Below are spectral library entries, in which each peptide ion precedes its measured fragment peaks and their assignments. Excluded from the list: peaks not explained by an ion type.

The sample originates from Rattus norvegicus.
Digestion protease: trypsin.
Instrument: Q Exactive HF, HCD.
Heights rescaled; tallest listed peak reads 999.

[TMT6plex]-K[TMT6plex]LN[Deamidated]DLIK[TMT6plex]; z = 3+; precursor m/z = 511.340
Mz 230.171; h 357; annotation intact tag
Mz 294.218; h 56; annotation b1^2
Mz 350.759; h 43; annotation b2^2
Mz 376.276; h 350; annotation y1
Mz 408.274; h 999; annotation b3^2
Mz 465.788; h 215; annotation b4^2
Mz 489.363; h 63; annotation y2
Mz 602.447; h 144; annotation y3
Mz 717.473; h 419; annotation y4
Mz 832.501; h 46; annotation y5
Probability: 95%

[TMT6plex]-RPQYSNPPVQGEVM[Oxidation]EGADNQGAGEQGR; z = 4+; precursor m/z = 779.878
Mz 175.120; h 92; annotation y1
Mz 360.198; h 116; annotation y3
Mz 488.265; h 302; annotation b6^2
Mz 536.791; h 91; annotation b7^2
Mz 546.262; h 250; annotation y5
Mz 617.299; h 123; annotation y6
Mz 634.851; h 227; annotation b9^2
Mz 674.323; h 497; annotation y7
Mz 698.880; h 160; annotation b10^2
Mz 727.398; h 120; annotation b11^2
Mz 763.876; h 650; annotation p-CH4SO^4
Mz 764.124; h 999; annotation p-CH4SO^4 M+1
Mz 764.372; h 692; annotation p-CH4SO^4 M+2
Mz 791.914; h 467; annotation b12^2
Mz 802.381; h 130; annotation y8
Mz 841.453; h 161; annotation b13^2
Mz 916.428; h 180; annotation y9
Mz 975.525; h 120; annotation b6
Mz 1031.454; h 154; annotation y10
Mz 1102.489; h 161; annotation y11
Mz 1159.515; h 80; annotation y12
Probability: 90%